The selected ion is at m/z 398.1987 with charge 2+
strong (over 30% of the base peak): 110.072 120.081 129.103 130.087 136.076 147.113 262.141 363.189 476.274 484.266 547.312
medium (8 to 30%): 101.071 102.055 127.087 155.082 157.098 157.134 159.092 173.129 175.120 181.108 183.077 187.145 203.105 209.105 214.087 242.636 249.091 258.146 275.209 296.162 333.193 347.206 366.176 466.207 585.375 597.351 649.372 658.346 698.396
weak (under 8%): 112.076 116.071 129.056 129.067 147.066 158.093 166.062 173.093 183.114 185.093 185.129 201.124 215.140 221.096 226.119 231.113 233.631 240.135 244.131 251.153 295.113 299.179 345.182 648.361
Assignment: M(+15.99)TAITDK (confidence 99%)
Modified residues: oxidation on M1; Formula: C32H58N8O13S; Monoisotopic mass: 794.3844 Da; Intensity explained: 36%; Bonds covered: 6 of 6; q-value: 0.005
What each peak is: 147.113 -> y(1) +K | 262.141 -> y(2) +D | 363.189 -> y(3) +T | 476.274 -> y(4) +I | 547.312 -> y(5) +A | 648.361 -> y(6) +T | 249.091 -> b(2) +M(+15.99)T | 129.103 -> y(1)-H2O | 130.087 -> y(1)-NH3 | 244.131 -> y(2)-H2O | 345.182 -> y(3)-H2O | 185.093 -> b(2)-CH4SO | 221.096 -> a(2)

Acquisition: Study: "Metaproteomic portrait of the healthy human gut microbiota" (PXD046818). Conditions of this sample: organism: human gut metagenome; material: feces; clinical group: healthy. The enzyme used for digestion was trypsin. The peptide ions were fragmented by HCD; the mass spectrometer was orbitrap.